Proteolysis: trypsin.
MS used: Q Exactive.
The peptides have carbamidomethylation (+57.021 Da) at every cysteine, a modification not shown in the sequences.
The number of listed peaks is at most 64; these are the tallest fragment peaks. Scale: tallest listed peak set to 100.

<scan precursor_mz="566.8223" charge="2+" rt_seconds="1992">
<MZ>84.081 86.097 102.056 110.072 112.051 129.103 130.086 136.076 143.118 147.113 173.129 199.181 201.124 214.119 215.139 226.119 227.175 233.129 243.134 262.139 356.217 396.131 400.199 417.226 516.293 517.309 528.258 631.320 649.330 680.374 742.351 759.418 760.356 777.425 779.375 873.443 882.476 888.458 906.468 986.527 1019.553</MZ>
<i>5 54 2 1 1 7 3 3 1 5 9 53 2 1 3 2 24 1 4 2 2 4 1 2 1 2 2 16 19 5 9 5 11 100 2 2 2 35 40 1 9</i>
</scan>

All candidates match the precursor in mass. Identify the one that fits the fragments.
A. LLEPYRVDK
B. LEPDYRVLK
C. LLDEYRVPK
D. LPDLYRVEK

A (LLEPYRVDK).

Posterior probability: 99%
Ions assigned:
y1 147.113
y2 262.139
y4 517.309
y5 680.374
y6 777.425
y7 906.468
y8 1019.553
b2 227.175
b3 356.217
b8 986.527
y1-H2O 129.103
y1-NH3 130.086
y6-H2O 759.418
y7-H2O 888.458
a2 199.181
int. LE-CO 215.139
int. LE 243.134
int. PYR 417.226
int. PYRV 516.293
int. PYRVD 631.320
imm K-NH3 84.081
imm L/I 86.097
imm E 102.056
imm Y 136.076